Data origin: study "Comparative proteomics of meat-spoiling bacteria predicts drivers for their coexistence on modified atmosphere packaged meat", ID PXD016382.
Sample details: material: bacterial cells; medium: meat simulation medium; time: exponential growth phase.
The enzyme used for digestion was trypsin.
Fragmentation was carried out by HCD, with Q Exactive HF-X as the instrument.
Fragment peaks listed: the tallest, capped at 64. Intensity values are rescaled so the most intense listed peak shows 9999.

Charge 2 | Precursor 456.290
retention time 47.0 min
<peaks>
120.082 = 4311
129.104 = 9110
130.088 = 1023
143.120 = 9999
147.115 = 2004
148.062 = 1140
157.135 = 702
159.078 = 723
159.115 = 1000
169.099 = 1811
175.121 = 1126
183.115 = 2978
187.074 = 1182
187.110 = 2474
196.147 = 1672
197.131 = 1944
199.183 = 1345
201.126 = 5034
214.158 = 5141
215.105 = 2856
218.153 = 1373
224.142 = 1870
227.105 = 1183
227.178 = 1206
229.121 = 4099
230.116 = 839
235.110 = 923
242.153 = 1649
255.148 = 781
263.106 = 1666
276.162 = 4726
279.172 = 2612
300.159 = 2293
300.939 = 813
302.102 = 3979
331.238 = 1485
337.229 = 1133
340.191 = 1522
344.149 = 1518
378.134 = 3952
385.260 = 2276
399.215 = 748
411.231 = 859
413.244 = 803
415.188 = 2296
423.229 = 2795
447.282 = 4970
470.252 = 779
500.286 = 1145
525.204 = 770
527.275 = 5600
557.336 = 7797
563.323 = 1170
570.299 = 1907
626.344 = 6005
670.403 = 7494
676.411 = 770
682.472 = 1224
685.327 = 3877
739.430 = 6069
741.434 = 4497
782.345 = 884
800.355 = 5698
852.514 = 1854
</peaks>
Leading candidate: QLLPELAK, 99%
Modified residues: none | Elemental formula: C42H74N10O12 | Monoisotopic mass: 910.5488 Da | Matched intensity: 29% | Order not fixed by the main ion series: Q1-L2, P4-E5
Fragment matches: y_1-18 = 129.104, y_1-17 = 130.088, y_1 = 147.115, y_2-17 = 201.126, a_2 = 214.158, y_2 = 218.153, b_2-18 = 224.142, b_2 = 242.153, y_5(2+) = 279.172, y_3 = 331.238, b_3-18 = 337.229, internal LPE = 340.191, internal PELA = 411.231, p-18(2+) = 447.282, y_5 = 557.336, b_5-18 = 563.323, b_6-18 = 676.411
Likely interfering peptide: VDADLIIVGAHSR (3+), giving y_1 = 175.121, b_2 = 215.105, y_3 = 399.215, y_4 = 470.252, y_5 = 527.275, y_6 = 626.344, y_7 = 739.430, y_8 = 852.514